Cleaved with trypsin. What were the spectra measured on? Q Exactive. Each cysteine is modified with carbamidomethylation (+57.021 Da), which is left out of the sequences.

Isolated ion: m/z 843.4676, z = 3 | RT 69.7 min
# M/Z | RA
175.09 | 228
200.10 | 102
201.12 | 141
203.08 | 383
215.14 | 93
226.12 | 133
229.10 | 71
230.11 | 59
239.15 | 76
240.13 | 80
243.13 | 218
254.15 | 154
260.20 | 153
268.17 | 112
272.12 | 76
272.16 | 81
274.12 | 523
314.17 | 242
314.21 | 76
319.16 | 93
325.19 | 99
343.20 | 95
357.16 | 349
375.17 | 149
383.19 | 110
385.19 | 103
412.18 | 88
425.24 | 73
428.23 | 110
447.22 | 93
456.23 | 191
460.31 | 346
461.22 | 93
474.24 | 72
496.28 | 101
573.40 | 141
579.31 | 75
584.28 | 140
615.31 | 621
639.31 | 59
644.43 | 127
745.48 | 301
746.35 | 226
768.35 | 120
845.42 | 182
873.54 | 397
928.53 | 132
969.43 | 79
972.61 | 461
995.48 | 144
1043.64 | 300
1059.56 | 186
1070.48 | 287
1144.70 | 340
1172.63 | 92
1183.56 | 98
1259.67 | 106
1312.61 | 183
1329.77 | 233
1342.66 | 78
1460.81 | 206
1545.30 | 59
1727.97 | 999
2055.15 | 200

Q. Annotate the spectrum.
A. 175.09: a2, 200.10: internal AQ, 201.12: internal TV, 203.08: b2, 230.11: internal QT, 254.15: internal ATV-H2O, 260.20: y2, 268.17: internal PGL, 272.16: internal ATV, 274.12: b3, 314.21: y6-NH3^2, 343.20: internal AATV, 357.16: b4-H2O, 375.17: b4, 456.23: b5-H2O, 460.31: y4, 474.24: b5, 573.40: y5, 584.28: internal PGLMGQ, 644.43: y6, 745.48: y7, 873.54: y8, 928.53: y18^2, 972.61: y9, 1043.64: y10, 1144.70: y11, 1329.77: y13, 1460.81: y14, 1727.97: y17, 2055.15: y20

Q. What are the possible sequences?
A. MAATVAQKPGLMGQTAVQTAISILK
Estimated confidence: almost certain

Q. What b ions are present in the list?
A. b2, b3, b4 and b5.